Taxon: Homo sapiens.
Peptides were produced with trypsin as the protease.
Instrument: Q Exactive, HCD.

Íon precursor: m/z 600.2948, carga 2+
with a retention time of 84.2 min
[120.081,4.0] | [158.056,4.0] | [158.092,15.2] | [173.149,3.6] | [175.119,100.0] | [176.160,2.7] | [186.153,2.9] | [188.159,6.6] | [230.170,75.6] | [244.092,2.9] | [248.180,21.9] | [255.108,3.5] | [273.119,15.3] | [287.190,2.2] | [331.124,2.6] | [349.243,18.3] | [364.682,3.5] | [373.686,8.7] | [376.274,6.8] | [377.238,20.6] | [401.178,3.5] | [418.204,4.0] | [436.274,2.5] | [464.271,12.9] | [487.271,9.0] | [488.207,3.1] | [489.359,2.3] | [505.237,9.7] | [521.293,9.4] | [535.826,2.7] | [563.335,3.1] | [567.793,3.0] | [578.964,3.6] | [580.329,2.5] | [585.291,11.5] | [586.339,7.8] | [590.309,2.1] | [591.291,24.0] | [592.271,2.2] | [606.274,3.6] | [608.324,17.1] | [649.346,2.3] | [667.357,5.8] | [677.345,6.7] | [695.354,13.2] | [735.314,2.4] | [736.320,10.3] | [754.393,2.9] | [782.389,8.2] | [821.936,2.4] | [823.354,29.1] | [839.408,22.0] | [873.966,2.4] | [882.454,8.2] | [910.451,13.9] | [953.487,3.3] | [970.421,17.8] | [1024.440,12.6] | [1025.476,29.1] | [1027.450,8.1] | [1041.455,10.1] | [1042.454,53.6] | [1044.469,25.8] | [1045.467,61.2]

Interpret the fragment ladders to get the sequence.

A precursor at m/z 600.2948 with charge 2+ means a neutral mass of 1198.575 Da.

y ions in order from the C-terminus, measured from water plus a proton (19.018):
y1 175.119: +156.101 = R
y 418.204: +243.085 = a gap consistent with D + Q, or E + N, or G + W
y 505.237: +87.033 = S
y 592.271: +87.034 = S
y 736.320: +144.049 = a gap consistent with G + S
y 823.354: +87.034 = S
The whole peptide (MH+) lies 376.23 above the last y ion, matching F with the terminal +229.16

b-ion series, N-terminus onward, starting at 1.007 (a proton):
b1 377.238: +376.231 = F with the terminal +229.16
b2 464.271: +87.033 = S
b3 521.293: +57.022 = G
b4 608.324: +87.031 = S
b5 695.354: +87.030 = S
b6 782.389: +87.035 = S
b7 839.408: +57.019 = G
b8 910.451: +71.043 = A
b9 1025.476: +115.025 = D
Last b ion to MH+ minus water: 156.10 = R

The peptide [TMT6plex]-FSGSSSGADR is the match, with a theoretical mass of 1198.578 Da.

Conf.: 99%
Ion assignments: 120.081 = imm. F; 158.092 = y1-NH3; 175.119 = y1; 230.170 = intact tag; 244.092 = internal GAD; 273.119 = y2-NH3; 331.124 = internal SGAD; 349.243 = a1; 377.238 = b1; 401.178 = y4-NH3; 418.204 = y4; 436.274 = a2; 464.271 = b2; 488.207 = y5-NH3; 505.237 = y5; 521.293 = b3; 580.329 = a4; 590.309 = b4-H2O; 591.291 = precursor-H2O^2; 592.271 = y6; 608.324 = b4; 667.357 = a5; 677.345 = b5-H2O; 695.354 = b5; 736.320 = y8; 754.393 = a6; 782.389 = b6; 823.354 = y9; 839.408 = b7; 882.454 = a8; 910.451 = b8; 1025.476 = b9